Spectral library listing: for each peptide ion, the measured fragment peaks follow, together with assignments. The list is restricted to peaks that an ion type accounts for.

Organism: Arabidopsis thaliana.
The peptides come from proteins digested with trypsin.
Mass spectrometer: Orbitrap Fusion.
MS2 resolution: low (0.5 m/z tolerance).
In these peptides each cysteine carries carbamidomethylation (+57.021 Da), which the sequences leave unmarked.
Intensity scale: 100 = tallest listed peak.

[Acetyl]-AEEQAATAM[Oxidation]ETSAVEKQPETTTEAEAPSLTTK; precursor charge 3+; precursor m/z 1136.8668
mz=372.21 ab=54 ann=b3, mz=500.04 ab=88 ann=b4, mz=571.35 ab=100 ann=b5, mz=646.36 ab=80 ann=y6, mz=717.42 ab=32 ann=y7,
mz=814.32 ab=45 ann=b8, mz=846.61 ab=49 ann=y8, mz=916.92 ab=40 ann=y17++, mz=917.55 ab=51 ann=y9 or b17++, mz=981.38 ab=40 ann=y18++,
mz=1046.64 ab=37 ann=y10, mz=1056.41 ab=45 ann=y30+++, mz=1147.45 ab=49 ann=y11, mz=1333.40 ab=67 ann=y25++, mz=1384.59 ab=41 ann=y26++,
mz=1575.75 ab=59 ann=y15
Probability: 99%

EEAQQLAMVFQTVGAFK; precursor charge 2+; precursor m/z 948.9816
mz=129.14 ab=11 ann=y1-H2O, mz=312.15 ab=16 ann=b3-H2O, mz=330.12 ab=24 ann=b3, mz=422.15 ab=41 ann=y4, mz=423.32 ab=12 ann=y4 M+1,
mz=458.25 ab=13 ann=b4, mz=521.38 ab=25 ann=y5, mz=569.21 ab=14 ann=b5-NH3, mz=586.34 ab=14 ann=b5, mz=622.32 ab=28 ann=y6,
mz=681.25 ab=17 ann=b6-H2O, mz=711.52 ab=12 ann=y13-H2O++, mz=732.34 ab=13 ann=y7-H2O, mz=742.40 ab=13 ann=a7, mz=750.44 ab=18 ann=y7,
mz=770.29 ab=21 ann=b7, mz=897.48 ab=42 ann=y8, mz=898.65 ab=16 ann=y8 M+1, mz=996.58 ab=48 ann=y9, mz=1127.60 ab=40 ann=y10,
mz=1128.63 ab=35 ann=y10 M+1, mz=1198.60 ab=100 ann=y11, mz=1199.64 ab=42 ann=y11 M+1, mz=1311.70 ab=26 ann=y12, mz=1312.69 ab=20 ann=y12 M+1,
mz=1439.72 ab=15 ann=y13
Probability: 99%

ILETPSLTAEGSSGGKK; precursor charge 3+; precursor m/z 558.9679
mz=129.10 ab=24 ann=y1-H2O, mz=199.10 ab=73 ann=a2, mz=227.20 ab=34 ann=b2, mz=518.17 ab=23 ann=y11++, mz=545.33 ab=42 ann=y6-H2O,
mz=610.00 ab=94 ann=y13++, mz=620.37 ab=42 ann=y7, mz=749.38 ab=50 ann=y8, mz=750.26 ab=22 ann=y8 M+1, mz=781.71 ab=21 ann=y16++,
mz=820.40 ab=54 ann=y9, mz=921.42 ab=100 ann=y10, mz=922.45 ab=38 ann=y10 M+1, mz=1034.58 ab=29 ann=y11, mz=1121.59 ab=26 ann=y12,
mz=1218.64 ab=51 ann=y13
Probability: 99%